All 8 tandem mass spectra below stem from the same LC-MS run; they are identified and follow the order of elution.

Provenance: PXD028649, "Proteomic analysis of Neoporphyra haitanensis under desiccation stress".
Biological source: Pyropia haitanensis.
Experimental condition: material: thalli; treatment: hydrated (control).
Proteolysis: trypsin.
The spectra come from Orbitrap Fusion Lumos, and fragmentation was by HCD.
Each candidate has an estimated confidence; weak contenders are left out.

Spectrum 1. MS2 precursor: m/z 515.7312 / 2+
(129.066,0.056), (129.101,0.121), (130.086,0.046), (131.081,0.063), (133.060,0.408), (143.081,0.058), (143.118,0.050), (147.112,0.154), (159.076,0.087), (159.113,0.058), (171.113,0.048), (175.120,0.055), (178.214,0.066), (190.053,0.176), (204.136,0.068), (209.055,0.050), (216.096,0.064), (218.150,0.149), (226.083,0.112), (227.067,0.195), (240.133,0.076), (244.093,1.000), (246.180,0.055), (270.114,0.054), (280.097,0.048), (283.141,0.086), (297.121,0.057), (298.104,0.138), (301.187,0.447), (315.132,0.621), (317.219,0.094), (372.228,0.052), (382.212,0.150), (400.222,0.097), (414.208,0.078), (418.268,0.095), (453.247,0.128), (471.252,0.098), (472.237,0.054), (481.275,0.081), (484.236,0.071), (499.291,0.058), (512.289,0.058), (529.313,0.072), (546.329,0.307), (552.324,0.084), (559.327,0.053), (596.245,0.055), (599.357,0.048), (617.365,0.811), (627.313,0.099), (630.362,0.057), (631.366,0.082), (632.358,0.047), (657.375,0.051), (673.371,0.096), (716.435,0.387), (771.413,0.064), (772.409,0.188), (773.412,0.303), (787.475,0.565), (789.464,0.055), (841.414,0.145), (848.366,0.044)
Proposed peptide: (+42.01)-M(+15.99)DVDHEVK (90%)
PTMs: acetylation on the N-terminus and oxidation on M1 | Theoretical neutral mass: 1029.4437 Da | Order taken from the database: D2-V3, H5-E6
Marked peaks: 129.101 y1-H2O; 130.086 y1-NH3; 147.112 y1; 190.053 b1; 246.180 y2; 512.289 y4; 627.313 y5; 841.414 y7

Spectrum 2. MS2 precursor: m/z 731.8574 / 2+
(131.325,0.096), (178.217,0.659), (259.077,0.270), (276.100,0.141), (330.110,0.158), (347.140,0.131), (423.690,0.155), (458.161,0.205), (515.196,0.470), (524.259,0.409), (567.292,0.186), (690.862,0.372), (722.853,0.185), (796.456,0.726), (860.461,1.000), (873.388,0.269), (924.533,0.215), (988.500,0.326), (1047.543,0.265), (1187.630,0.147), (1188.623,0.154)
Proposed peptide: QM(+15.99)AQGAPPVSSM(+15.99)VK (90%)
PTMs: oxidation on M2 and oxidation on M12 | Theoretical neutral mass: 1461.6956 Da | Order taken from the database: Q1-M2, G5-A6, P7-V9, S10-K14
Marked peaks: 259.077 b2-NH3; 276.100 b2; 330.110 b3-NH3; 347.140 b3; 458.161 b4-NH3; 515.196 b5-NH3; 567.292 y5; 722.853 prec-H2O++; 796.456 y8-CH4SO; 860.461 y8; 988.500 y10; 1187.630 y12; 1188.623 y12 isotope

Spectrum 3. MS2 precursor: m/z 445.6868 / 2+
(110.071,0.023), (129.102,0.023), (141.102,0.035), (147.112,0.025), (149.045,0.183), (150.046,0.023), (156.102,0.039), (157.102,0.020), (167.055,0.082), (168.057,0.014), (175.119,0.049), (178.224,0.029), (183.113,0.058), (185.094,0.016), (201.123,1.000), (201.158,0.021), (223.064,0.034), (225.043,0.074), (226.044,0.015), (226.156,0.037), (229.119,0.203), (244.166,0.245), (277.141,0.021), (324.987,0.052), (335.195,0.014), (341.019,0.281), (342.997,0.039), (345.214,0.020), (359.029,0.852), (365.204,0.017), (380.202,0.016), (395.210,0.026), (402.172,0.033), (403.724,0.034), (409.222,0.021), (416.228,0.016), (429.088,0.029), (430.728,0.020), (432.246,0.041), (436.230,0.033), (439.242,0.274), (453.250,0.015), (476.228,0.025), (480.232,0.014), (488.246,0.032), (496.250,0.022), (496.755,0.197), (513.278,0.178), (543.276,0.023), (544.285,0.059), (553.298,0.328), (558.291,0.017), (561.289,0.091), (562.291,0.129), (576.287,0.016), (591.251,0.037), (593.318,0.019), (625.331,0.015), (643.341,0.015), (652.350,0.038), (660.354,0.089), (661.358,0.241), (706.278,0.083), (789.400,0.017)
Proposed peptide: SPDDWDR (90%)
PTMs: none | Theoretical neutral mass: 889.3566 Da | Order taken from the database: W5-D6
Marked peaks: 175.119 y1; 185.094 b2; 402.172 y6++; 476.228 y3; 591.251 y4; 706.278 y5
Probably co-isolated: DLVESTPK, 2+, precursor 444.74. Ions: 147.112 y1; 229.119 b2; 244.166 y2; 345.214 y3; 432.246 y4; 561.289 y5; 660.354 y6

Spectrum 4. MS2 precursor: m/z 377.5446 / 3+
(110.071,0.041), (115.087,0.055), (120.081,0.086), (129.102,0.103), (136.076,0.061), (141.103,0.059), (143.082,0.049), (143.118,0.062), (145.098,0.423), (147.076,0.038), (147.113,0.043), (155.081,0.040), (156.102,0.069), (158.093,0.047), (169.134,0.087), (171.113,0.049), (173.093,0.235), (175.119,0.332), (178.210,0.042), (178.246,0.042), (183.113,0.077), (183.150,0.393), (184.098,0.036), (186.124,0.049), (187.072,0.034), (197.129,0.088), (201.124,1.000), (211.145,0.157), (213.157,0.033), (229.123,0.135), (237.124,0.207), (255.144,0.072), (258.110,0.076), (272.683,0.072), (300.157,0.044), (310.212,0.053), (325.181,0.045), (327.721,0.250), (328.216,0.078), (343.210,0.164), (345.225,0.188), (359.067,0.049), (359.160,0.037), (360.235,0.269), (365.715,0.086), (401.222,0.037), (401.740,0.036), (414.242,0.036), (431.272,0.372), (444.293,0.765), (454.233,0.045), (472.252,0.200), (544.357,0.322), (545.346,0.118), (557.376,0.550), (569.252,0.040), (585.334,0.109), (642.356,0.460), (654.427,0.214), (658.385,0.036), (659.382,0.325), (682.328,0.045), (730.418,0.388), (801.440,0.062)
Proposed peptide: DLTAADLAGKR (98%)
PTMs: none | Theoretical neutral mass: 1129.6091 Da | Order taken from the database: D1-A4, G9-K10
Marked peaks: 115.087 int(AA-CO); 143.082 int(AA); 145.098 int(TA-CO); 155.081 int(TA-H2O); 158.093 y1-NH3; 173.093 int(TA); 175.119 y1; 186.124 int(GK); 187.072 int(AD); 201.124 a2; 258.110 int(AAD); 272.683 y5++; 300.157 int(ADL); 343.210 y3-NH3; 360.235 y3; 365.715 y7++; 414.242 y4-NH3; 431.272 y4; 454.233 b5-H2O; 544.357 y5; 569.252 b6-H2O; 642.356 y6-NH3; 659.382 y6; 730.418 y7

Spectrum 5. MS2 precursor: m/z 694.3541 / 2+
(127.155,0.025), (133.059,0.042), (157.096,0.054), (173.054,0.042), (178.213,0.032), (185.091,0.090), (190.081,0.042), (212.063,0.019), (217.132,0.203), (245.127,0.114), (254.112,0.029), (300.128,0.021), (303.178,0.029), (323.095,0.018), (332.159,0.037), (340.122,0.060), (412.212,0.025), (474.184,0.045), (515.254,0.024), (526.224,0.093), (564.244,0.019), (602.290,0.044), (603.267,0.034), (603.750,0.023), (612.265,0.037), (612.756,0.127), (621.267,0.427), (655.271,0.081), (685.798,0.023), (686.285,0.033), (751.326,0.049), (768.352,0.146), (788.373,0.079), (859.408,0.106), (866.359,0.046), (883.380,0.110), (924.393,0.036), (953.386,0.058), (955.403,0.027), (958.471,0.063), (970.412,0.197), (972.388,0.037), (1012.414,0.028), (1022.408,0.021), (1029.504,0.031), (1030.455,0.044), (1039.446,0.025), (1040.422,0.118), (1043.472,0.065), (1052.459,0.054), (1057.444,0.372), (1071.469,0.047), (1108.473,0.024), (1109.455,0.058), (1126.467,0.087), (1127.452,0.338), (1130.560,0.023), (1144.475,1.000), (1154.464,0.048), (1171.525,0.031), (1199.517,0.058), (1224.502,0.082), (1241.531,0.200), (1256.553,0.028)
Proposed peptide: ASVTAVAWSPDGAR (90%)
PTMs: none | Theoretical neutral mass: 1386.6892 Da | Order taken from the database: A1-V3, P10-D11, G12-R14
Marked peaks: 303.178 y3; 412.212 b5-H2O; 515.254 y5; 602.290 y6; 788.373 y7; 859.408 y8; 958.471 y9; 1029.504 y10; 1130.560 y11

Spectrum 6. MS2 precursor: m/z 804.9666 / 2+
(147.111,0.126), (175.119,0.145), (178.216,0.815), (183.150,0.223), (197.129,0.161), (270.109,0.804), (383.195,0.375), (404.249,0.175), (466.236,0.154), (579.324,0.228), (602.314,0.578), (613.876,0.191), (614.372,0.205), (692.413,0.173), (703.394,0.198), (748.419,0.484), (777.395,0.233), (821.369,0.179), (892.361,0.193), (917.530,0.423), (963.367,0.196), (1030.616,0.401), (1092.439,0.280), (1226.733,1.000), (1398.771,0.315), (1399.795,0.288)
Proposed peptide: LPGDPVLITALDKEK (99%)
PTMs: none | Theoretical neutral mass: 1607.9134 Da | Order taken from the database: G3-D4, P5-V6, I8-T9, A10-D12, K13-E14
Marked peaks: 147.111 y1; 183.150 a2; 197.129 int(PV); 270.109 int(PGD); 383.195 b4; 404.249 y3; 579.324 b6; 613.876 y11++; 614.372 y11++ isotope; 703.394 y6; 748.419 y14++; 917.530 y8; 1030.616 y9; 1226.733 y11; 1398.771 y13

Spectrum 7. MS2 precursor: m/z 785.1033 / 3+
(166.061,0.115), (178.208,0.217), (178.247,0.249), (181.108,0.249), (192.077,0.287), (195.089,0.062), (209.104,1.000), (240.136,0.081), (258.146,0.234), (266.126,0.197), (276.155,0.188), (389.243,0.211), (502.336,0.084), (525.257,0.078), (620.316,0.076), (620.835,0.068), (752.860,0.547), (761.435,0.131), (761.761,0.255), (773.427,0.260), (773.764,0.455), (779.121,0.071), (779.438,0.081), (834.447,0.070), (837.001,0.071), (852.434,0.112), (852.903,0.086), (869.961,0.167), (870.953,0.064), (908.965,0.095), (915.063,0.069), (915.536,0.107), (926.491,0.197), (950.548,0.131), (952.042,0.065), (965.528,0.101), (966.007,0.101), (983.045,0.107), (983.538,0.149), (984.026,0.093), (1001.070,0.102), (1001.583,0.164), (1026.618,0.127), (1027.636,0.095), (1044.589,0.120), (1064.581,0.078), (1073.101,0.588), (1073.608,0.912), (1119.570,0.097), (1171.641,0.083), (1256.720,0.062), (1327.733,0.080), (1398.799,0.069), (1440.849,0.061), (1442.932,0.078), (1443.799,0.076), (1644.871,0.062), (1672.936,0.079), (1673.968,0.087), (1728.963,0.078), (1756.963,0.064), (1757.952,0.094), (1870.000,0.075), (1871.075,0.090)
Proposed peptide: AHGSTAGVTEFLRPSVAGLLLEK (90%)
PTMs: none | Theoretical neutral mass: 2352.2801 Da | Order taken from the database: A1-H2, A6-R13, P14-G18, E22-K23
Marked peaks: 181.108 a2; 209.104 b2; 258.146 y2-H2O; 266.126 b3; 276.155 y2; 389.243 y3; 779.438 prec-NH3+++; 869.961 b18++; 926.491 b19++; 950.548 y18++; 983.045 b20++; 983.538 b20++ isotope; 1001.070 y19++; 1026.618 y10; 1044.589 y20++; 1064.581 y21-NH3++; 1073.101 y21++; 1073.608 y21++ isotope

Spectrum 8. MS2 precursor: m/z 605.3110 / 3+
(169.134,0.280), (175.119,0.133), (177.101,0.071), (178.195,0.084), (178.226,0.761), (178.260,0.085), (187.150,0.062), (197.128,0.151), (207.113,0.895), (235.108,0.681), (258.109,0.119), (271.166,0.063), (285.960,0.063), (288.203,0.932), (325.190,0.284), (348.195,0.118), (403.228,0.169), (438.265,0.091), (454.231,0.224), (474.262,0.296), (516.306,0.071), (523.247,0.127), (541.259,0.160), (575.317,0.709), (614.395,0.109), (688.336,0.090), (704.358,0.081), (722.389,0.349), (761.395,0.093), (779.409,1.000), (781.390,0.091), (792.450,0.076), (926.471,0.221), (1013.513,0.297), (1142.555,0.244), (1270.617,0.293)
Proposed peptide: AYLPVQESFGFTADLR (99%)
PTMs: none | Theoretical neutral mass: 1812.9046 Da | Order taken from the database: A1-Y2, P4-V5
Marked peaks: 169.134 int(PV-CO); 175.119 y1; 197.128 int(PV); 207.113 a2; 235.108 b2; 258.109 int(QE); 288.203 y2; 325.190 int(PVQ); 348.195 b3; 403.228 y3; 454.231 int(PVQE); 474.262 y4; 575.317 y5; 688.336 int(PVQESF); 722.389 y6; 761.395 y7-H2O; 779.409 y7; 781.390 y14-H2O++; 926.471 y8; 1013.513 y9; 1142.555 y10; 1270.617 y11